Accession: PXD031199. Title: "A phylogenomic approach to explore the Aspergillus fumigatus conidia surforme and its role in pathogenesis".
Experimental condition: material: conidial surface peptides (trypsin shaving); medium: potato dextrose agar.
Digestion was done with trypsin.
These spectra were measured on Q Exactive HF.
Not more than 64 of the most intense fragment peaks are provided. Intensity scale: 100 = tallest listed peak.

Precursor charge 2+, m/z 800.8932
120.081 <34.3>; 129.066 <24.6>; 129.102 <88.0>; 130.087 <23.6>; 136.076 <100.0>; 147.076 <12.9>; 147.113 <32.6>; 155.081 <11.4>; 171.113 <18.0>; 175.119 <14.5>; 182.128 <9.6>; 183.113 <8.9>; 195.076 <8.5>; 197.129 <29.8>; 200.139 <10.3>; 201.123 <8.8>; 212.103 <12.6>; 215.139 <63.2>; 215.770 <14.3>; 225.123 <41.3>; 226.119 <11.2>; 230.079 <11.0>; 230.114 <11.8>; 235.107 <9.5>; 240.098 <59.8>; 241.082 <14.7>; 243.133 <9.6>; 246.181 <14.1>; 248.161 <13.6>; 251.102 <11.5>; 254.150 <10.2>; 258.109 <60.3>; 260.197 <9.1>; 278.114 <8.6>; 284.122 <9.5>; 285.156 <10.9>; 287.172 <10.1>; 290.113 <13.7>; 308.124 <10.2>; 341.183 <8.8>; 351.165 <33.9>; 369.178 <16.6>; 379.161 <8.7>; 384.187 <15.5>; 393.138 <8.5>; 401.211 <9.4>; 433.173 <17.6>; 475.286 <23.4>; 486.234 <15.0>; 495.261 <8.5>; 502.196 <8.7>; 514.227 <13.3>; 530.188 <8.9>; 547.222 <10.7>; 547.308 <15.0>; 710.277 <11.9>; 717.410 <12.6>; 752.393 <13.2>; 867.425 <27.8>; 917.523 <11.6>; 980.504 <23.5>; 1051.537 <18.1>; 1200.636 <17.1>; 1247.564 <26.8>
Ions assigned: 147.113: y1 +K, 246.181: y2 +V, 475.286: y4 +TQ, 752.393: y6 +NY, 867.425: y7 +D, 980.504: y8 +L, 1051.537: y9 +A, 243.133: b2 +EL, 129.102: y1-H2O, 130.087: y1-NH3, 225.123: b2-H2O, 369.178: b4-H2O, 215.139: a2, 290.113: GSY-H2O internal, 308.124: GSY internal, 379.161: NYT internal, 393.138: DNY internal, 136.076: imm Y
Candidate sequences:
1. ELGSYALDNYTQVK (99%)
Mods: none
Chemical formula: C71H109N17O25
Calculated monoisotopic mass: 1599.7781 Da
Explained intensity: 42%
Bonds covered: 8 of 13
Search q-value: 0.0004
Stretches of unproven order: E1-L2, G3-Y5, N9-Y10, T11-Q12
Another precursor seems to contribute: KASNPADSLGLGELTK (2+), giving 200.139: b2, 248.161: y2, 287.172: b3, 401.211: b4, 547.308: y5, 717.410: y7, 917.523: y9